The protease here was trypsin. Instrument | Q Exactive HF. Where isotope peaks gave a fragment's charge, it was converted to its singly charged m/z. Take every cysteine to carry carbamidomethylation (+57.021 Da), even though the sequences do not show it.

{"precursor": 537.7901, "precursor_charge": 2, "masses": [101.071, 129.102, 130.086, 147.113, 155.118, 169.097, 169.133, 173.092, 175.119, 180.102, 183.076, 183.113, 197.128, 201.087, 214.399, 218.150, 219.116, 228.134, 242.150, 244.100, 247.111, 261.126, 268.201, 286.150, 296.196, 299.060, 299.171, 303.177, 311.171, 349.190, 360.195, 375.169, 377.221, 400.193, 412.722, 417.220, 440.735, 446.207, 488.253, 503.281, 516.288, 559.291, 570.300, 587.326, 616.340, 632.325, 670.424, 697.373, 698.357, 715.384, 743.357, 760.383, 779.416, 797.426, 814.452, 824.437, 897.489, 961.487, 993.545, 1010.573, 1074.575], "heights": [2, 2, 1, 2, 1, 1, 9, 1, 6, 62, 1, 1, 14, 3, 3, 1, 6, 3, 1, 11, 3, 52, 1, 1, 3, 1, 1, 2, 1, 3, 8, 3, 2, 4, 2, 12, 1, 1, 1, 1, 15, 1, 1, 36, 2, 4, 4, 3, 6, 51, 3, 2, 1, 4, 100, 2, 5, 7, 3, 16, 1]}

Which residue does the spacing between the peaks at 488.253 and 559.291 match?
A gap of 71.038 fits alanine (A), residue mass 71.037.

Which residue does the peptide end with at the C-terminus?
The residue is arginine (R).

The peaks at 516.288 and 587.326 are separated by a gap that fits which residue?
The spacing of 71.038 matches alanine (A), whose residue mass is 71.037.

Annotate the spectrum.
y1 +R (175.119), y2 +Q (303.177), y3 +N (417.220), y4 +V (516.288), y5 +A (587.326), y6 +Q (715.384), y7 +V (814.452), y8 +M[Oxidation] (961.487), b2 +LM[Oxidation] (261.126), b3 +V (360.195), b4 +Q (488.253), b5 +A (559.291), y2-NH3 (286.150), y3-NH3 (400.193), y5-NH3 (570.300), y6-NH3 (698.357), y7-NH3 (797.426), y8-CH4SO (897.489), b2-CH4SO (197.128), b3-CH4SO (296.196), p (1074.575), int(M[Oxidation]V-CO) (219.116), int(VQ) (228.134), int(M[Oxidation]V) (247.111), int(VQA) (299.171), int(M[Oxidation]VQ) (375.169), int(M[Oxidation]VQA) (446.207), immonium Q (101.071)

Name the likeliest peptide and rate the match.
LM[Oxidation]VQAVNQR (prob. 0.99)

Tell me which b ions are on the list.
b2, b3, b4 and b5.

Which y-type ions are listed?
y1, y2, y3, y4, y5, y6, y7 and y8.

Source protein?
Palladin (PALLD, Q8WX93), residues 1090 to 1098.

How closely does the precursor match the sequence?
Theory gives m/z 537.7899; the error is then +0.4 ppm.